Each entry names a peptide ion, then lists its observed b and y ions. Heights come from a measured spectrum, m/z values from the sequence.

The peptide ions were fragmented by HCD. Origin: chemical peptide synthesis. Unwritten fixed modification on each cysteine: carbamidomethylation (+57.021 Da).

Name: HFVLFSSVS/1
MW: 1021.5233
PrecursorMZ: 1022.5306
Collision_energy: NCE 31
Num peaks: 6
285.135 100 b2
384.203 79 b3
497.287 50 b4
644.355 35 b5
731.388 13 b6
818.420 15 b7

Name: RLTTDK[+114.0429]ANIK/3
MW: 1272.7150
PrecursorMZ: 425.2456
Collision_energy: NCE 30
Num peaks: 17
147.113 54 y1
186.124 6 b3^2
260.197 21 y2
270.192 23 b2
344.211 4 y5^2
371.240 31 b3
374.240 29 y3
415.230 5 b6^2
445.277 100 y4
450.749 10 b7^2
472.288 26 b4
507.770 3 b8^2
587.315 66 b5
687.415 12 y5
802.442 8 y6
900.490 6 b7
1014.533 3 b8

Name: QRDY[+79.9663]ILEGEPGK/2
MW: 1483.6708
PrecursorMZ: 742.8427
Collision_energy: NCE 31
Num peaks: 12
147.113 12 y1
204.134 12 y2
285.167 1 b2
301.187 100 y3
430.230 1 y4
487.251 16 y5
616.294 6 y6
729.378 3 y7
756.308 1 b5
1085.491 4 y9
1184.498 5 b9
1200.518 3 y10

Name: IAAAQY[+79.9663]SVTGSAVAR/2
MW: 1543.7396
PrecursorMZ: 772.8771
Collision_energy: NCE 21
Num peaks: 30
175.119 15 y1
185.128 7 b2
246.156 30 y2
256.166 21 b3
327.203 24 b4
345.224 13 y3
416.262 17 y4
455.261 22 b5
503.294 15 y5
560.315 56 y6
609.779 39 y11^2
645.298 96 y12^2
661.363 63 y7
680.816 100 y13^2
698.291 28 b6
716.335 26 y14^2
760.431 18 y8
785.323 8 b7
847.463 45 y9
884.391 22 b8
985.439 20 b9
1042.460 9 b10
1090.493 53 y10
1129.493 9 b11
1200.530 10 b12
1218.551 32 y11
1289.589 14 y12
1299.598 21 b13
1360.626 6 y13
1370.635 11 b14

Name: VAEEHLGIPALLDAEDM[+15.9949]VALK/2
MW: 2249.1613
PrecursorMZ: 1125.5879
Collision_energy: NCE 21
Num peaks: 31
147.113 4 y1
260.197 3 y2
331.234 4 y3
566.257 9 b5
577.338 9 y5
679.341 29 b6
692.365 3 y6
736.362 10 b7
849.446 100 b8
892.444 10 y8
911.493 9 y17^2
946.499 3 b9
960.475 3 b18^2
976.014 9 y18^2
995.993 8 b19^2
1007.471 5 y9
1017.536 5 b10
1040.535 5 y19^2
1052.535 14 b20^2
1120.555 5 y10
1130.620 4 b11
1233.640 3 y11
1243.704 3 b12
1358.731 6 b13
1401.729 75 y13
1514.813 3 y14
1558.811 4 b15
1571.835 19 y15
1673.838 4 b16
1684.919 6 y16
1919.942 1 b18

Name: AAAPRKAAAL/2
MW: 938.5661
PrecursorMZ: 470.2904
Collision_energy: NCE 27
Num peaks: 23
132.102 20 y1
143.081 100 b2
203.139 33 y2
214.119 41 b3
274.176 5 y3
298.187 38 b6^2
333.706 54 b7^2
345.213 2 y4
363.735 50 y7^2
369.224 32 b8^2
399.253 79 y8^2
404.743 29 b9^2
434.772 50 y9^2
467.272 3 b5
473.308 3 y5
595.367 97 b6
629.409 3 y6
666.405 70 b7
726.462 86 y7
737.442 51 b8
797.499 42 y8
808.479 23 b9
868.536 6 y9

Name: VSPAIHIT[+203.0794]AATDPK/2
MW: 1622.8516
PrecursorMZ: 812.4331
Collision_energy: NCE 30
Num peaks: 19
147.113 4 y1
187.108 3 b2
244.166 100 y2
284.160 1 b3
355.198 11 b4
359.193 2 y3
468.282 5 b5
531.277 2 y5
578.796 3 y9^2
602.314 3 y6
605.341 11 b6
718.425 15 b7
719.383 8 y12^2
762.899 2 y13^2
906.441 3 y7
1019.526 4 y8
1156.584 9 y9
1269.668 1 y10
1380.701 5 b12

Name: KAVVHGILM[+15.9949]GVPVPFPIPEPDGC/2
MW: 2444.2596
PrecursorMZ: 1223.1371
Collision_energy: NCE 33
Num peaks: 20
179.048 3 y1
236.070 6 y2
351.097 4 y3
398.276 2 b4
448.150 100 y4
535.335 5 b5
561.329 1 b11^2
577.192 2 y5
592.357 2 b6
674.245 81 y6
705.441 6 b7
787.329 2 y7
818.525 4 b8
884.382 12 y8
965.560 2 b9
1022.582 2 b10
1121.650 13 b11
1128.503 7 y10
1317.771 6 b13
1324.624 1 y12

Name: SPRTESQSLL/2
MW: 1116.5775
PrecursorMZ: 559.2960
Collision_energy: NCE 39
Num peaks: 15
132.102 24 y1
185.092 3 b2
245.186 19 y2
286.145 6 b5^2
329.661 8 b6^2
341.193 6 b3
393.691 7 b7^2
437.207 5 b8^2
442.241 5 b4
571.283 48 b5
658.315 47 b6
676.351 3 y6
786.374 53 b7
873.406 100 b8
986.490 13 b9